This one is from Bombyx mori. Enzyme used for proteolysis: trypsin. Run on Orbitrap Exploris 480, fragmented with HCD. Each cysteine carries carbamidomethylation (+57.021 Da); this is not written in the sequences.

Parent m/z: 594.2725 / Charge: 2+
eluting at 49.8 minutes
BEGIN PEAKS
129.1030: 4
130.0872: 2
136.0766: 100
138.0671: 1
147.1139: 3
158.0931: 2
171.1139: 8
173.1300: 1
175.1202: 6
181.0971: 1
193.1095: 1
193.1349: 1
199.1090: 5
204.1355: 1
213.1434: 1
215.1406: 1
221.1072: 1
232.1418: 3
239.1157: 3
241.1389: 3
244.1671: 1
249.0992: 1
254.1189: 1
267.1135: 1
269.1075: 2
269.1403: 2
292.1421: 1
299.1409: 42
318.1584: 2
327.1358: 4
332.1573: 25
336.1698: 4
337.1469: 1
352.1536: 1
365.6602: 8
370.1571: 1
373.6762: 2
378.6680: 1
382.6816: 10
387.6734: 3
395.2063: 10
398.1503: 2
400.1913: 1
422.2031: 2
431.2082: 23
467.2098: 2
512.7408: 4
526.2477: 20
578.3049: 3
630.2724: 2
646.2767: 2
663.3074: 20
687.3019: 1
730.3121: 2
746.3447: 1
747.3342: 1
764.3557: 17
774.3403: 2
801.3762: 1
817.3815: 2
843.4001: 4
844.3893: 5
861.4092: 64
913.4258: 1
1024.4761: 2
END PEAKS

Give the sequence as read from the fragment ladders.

The neutral mass is 1186.530 Da for the 2+ precursor at m/z 594.2725.

Starting from water plus a proton (19.018), the y series reads from the C-terminus:
y1 175.1202: +156.1024 = R
y2 232.1418: +57.0216 = G
y3 395.2063: +163.0645 = Y
y4 526.2477: +131.0414 = M
y5 663.3074: +137.0597 = H
y6 764.3557: +101.0483 = T
y7 861.4092: +97.0535 = P
y8 1024.4761: +163.0669 = Y
Delta (MH+ - last y): 163.06 = Y

The peptide matched here is YYPTHMYGR; its mass is calculated as 1186.523 Da.

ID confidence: very strong
Fragment matches: Y immonium (136.0766); y7 (861.4092); a2 (299.1409); y5++ (332.1573); y7++ (431.2082); y5 (663.3074); y4 (526.2477); y6 (764.3557); y6++ (382.6816); y3 (395.2063); internal-PT-CO (171.1139); y1 (175.1202); y7-NH3 (844.3893); internal-PT (199.1090); y8++ (512.7408); internal-PTH (336.1698); y7-H2O (843.4001); b2 (327.1358); internal-TH (239.1157); y2 (232.1418); internal-PTHM (467.2098); internal-PTH-H2O (318.1584); y7-H2O++ (422.2031); y6-H2O++ (373.6762); internal-PTHMY (630.2724); y8 (1024.4761); internal-HM (269.1075); y5-NH3 (646.2767); y1-NH3 (158.0931); y6-NH3 (747.3342); y6-H2O (746.3447); internal-THM (370.1571); internal-PT-H2O (181.0971)